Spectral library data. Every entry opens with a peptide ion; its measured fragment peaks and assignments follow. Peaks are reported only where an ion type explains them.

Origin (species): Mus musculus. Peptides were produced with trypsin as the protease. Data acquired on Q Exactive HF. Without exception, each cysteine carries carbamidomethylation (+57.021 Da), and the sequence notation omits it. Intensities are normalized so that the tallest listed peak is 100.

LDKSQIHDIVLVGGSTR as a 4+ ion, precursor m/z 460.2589
pic 72.0814 intensité 100 "Imm-V";
pic 74.0607 intensité 3 "Imm-T";
pic 84.0450 intensité 5 "Imm-Q-NH3";
pic 84.0813 intensité 11 "Imm-K-NH3";
pic 86.0970 intensité 75 "Imm-L/I";
pic 87.0559 intensité 4 "GG-CO internal";
pic 88.0399 intensité 2 "Imm-D";
pic 101.0712 intensité 3 "Imm-Q";
pic 110.0715 intensité 9 "Imm-H";
pic 112.0873 intensité 2 "Imm-R-NH3";
pic 115.0504 intensité 2 "GG internal";
pic 129.1022 intensité 13 "VG-CO internal";
pic 157.0973 intensité 2 "VG internal";
pic 158.0922 intensité 3 "y_1-NH3";
pic 175.1188 intensité 13 "y_1";
pic 185.1648 intensité 4 "IV-CO internal";
pic 201.1234 intensité 5 "a_2";
pic 213.1597 intensité 1 "IV internal";
pic 229.1185 intensité 4 "b_2";
pic 253.0931 intensité 3 "HD internal";
pic 259.1404 intensité 3 "y_2-NH3";
pic 276.1667 intensité 3 "y_2";
pic 363.1981 intensité 5 "y_3";
pic 366.1744 intensité 1 "IHD internal";
pic 420.2194 intensité 6 "y_4";
pic 469.2407 intensité 6 "b_8++";
pic 477.2413 intensité 43 "y_5";
pic 525.7835 intensité 3 "b_9++";
pic 575.3170 intensité 1 "b_10++";
pic 576.3118 intensité 6 "y_6"
How sure: 99%